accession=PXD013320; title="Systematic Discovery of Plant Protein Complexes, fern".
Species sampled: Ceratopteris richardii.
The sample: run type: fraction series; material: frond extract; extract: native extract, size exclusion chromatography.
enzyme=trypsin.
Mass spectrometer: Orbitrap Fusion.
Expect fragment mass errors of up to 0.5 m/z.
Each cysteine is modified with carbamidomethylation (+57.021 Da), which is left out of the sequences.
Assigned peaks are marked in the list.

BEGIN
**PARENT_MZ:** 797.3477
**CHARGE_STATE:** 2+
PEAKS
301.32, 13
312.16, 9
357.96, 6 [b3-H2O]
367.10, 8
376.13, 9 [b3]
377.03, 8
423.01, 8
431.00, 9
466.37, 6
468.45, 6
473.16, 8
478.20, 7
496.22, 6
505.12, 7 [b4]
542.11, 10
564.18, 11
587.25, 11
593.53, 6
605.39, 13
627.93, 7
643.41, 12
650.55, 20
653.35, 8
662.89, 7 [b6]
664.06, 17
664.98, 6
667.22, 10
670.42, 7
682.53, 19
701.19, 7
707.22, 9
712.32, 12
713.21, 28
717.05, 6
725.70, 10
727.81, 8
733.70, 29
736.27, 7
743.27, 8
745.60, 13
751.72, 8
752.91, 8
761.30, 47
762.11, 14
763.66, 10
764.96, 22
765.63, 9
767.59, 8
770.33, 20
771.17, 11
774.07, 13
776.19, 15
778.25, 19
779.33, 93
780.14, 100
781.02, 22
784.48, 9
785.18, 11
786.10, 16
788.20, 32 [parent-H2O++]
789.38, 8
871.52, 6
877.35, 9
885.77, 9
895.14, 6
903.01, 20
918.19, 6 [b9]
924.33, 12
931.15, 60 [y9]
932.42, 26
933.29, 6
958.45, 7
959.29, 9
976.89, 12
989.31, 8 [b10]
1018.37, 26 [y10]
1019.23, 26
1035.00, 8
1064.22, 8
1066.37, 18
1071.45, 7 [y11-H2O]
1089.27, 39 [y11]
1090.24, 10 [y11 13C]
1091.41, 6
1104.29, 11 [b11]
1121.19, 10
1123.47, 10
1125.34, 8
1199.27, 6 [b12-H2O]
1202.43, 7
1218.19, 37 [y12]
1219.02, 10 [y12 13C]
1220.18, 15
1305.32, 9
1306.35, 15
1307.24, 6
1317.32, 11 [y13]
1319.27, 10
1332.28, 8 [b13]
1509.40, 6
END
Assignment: M[+15.9949]EVEASPSAADIDDK
Assignment confidence: 99%
Formula: C64H104N16O29S; Monoisotopic mass: 1592.6876 Da; Matched intensity: 21%; From protein: Oxysterol-binding protein (KP509_37G055300, A0A8T2Q982); Observed mass: 1592.681 Da; Stretches of unproven order: M1-E2, P7-A9, I12-D13, D14-K15